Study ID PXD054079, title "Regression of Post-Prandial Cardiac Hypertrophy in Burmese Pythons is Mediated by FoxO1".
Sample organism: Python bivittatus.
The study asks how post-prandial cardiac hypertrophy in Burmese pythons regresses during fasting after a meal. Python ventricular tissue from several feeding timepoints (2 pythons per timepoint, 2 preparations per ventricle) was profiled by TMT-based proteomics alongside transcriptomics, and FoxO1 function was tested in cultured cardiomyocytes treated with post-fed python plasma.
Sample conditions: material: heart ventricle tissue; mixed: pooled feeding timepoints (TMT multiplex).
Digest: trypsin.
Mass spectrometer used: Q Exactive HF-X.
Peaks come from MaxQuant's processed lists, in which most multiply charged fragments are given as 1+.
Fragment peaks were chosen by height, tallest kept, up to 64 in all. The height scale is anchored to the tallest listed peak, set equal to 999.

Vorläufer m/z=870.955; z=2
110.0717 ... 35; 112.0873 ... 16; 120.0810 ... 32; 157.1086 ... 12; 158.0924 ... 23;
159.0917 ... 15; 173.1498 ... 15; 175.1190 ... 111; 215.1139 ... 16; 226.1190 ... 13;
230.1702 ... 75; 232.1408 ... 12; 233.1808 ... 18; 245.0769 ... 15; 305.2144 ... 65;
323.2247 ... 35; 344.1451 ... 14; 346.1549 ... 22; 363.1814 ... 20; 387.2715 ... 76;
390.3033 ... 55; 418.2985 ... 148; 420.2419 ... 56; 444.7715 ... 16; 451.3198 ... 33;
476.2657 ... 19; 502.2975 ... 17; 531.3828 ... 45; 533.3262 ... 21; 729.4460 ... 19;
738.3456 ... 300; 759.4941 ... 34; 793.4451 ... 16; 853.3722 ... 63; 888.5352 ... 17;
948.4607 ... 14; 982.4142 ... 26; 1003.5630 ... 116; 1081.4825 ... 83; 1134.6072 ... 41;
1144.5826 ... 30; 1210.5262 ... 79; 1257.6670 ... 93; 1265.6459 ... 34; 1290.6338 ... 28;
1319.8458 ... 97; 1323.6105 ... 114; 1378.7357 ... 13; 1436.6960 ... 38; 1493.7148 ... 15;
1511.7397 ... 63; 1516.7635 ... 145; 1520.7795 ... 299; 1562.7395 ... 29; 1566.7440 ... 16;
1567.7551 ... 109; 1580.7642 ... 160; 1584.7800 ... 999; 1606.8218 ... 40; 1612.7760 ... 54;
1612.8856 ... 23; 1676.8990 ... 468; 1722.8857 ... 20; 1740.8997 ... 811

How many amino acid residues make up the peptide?
12 residues in total.

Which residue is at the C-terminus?
The residue is arginine (R).

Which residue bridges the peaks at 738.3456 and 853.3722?
A difference of 115.0266 is observed; it matches aspartate (D), residue mass 115.0269.

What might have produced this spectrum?
- [+304.2071]-LIEVEDMMLMGR 99%

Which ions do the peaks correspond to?
1740.8997 p | 738.3456 y6 | 418.2985 b1 | 1003.5630 b6 | 1323.6105 y11 | 175.1190 y1 | 1081.4825 y9 | 1210.5262 y10 | 305.2144 whole tag | 853.3722 y7 | 390.3033 a1 | 531.3828 b2 | 1134.6072 b7 | 1265.6459 b8 | 759.4941 b4 | 982.4142 y8 | 158.0924 y1-NH3 | 346.1549 y3-NH3 | 363.1814 y3 | 476.2657 y4 | 888.5352 b5 | 215.1139 y2-NH3 | 112.0873 immonium R-NH3 | 344.1451 int. VED | 1378.7357 b9 | 157.1086 y1-H2O | 232.1408 y2

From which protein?
Smoothelin-like protein 2 (SMTNL2, A0A9F2PL82), residues 445 to 456.

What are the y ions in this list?
y1, y2, y3, y4, y6, y7, y8, y9, y10 and y11.

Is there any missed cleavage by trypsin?
No missed sites.